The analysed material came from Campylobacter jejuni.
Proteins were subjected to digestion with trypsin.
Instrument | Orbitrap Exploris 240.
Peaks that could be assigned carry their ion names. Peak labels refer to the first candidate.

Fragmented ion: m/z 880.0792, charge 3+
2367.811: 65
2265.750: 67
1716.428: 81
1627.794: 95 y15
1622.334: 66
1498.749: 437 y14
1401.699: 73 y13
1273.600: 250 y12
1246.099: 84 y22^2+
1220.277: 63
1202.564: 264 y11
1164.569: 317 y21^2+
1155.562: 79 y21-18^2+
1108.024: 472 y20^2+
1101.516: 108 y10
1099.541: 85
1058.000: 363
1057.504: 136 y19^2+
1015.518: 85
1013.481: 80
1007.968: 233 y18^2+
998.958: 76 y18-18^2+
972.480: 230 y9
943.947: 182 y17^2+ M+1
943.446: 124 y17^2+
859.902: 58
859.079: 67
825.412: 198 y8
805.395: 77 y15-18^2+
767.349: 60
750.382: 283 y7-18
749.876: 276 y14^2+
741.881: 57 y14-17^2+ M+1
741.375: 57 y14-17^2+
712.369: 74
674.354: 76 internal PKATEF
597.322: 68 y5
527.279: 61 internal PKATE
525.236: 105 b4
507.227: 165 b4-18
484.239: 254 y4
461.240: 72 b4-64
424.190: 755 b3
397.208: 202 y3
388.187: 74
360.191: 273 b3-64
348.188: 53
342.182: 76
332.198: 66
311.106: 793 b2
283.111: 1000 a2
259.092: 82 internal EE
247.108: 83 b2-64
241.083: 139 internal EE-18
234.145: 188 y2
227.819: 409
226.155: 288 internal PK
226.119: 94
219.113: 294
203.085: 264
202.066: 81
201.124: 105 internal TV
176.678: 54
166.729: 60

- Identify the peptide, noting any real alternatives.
  #1 M(ox)YLTVEEEEPKATEFGGNLSYSK (99%)

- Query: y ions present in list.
  y2, y3, y4, y5, y8, y9, y10, y11, y12, y13, y14, y15, y17, y18, y19, y20, y21 and y22.

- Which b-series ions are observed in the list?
  b2, b3 and b4.

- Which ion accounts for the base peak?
  Ion: a2. m/z: 283.111. Corresponds to the first 2 residues (MY), charge 1+, minus CO.

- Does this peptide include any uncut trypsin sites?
  Missed cleavages: 1; C-terminal to K11.